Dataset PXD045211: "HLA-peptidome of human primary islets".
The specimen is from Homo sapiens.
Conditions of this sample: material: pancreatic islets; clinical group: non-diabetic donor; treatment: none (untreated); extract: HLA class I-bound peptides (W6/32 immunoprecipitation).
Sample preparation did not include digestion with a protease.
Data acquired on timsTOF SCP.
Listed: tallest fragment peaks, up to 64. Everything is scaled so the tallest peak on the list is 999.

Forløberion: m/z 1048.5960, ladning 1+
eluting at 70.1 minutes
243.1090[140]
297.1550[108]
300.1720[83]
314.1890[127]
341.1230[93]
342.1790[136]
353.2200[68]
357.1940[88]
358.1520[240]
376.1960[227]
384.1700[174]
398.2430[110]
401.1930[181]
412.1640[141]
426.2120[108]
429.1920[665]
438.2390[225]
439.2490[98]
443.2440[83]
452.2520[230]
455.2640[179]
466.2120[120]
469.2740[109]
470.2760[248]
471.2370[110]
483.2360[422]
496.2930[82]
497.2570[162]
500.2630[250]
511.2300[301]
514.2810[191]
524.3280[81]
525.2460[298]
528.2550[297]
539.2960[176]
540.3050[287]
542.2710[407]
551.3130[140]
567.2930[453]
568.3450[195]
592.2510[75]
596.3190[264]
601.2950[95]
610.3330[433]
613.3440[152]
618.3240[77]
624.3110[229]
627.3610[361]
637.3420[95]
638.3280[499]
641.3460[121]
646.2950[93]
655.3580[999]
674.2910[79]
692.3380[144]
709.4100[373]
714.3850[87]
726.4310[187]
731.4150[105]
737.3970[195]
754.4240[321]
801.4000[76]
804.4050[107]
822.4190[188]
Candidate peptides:
#1 LLWGNAVYL, probability 0.99
Modifications: none
Elemental formula: C52H77N11O12
Bonds covered: 4 of 8
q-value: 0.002
From protein: Kinesin-like protein KIF1B (KIF1B, O60333)
Organism: Homo sapiens
Observed mass: 1047.589 Da
Order not shown by the fragments: W3-G4, N5-A6, Y8-L9
Identified fragments: 243.1090 int(GNA) | 342.1790 int(GNAV) | 357.1940 int(LWG) | 358.1520 int(WGN) | 429.1920 int(WGNA) | 452.2520 b4-H2O | 470.2760 b4 | 471.2370 int(LWGN) | 567.2930 b5-NH3 | 627.3610 a6 | 637.3420 b6-H2O | 638.3280 b6-NH3 | 655.3580 b6 | 726.4310 a7 | 737.3970 b7-NH3 | 754.4240 b7 | 822.4190 y7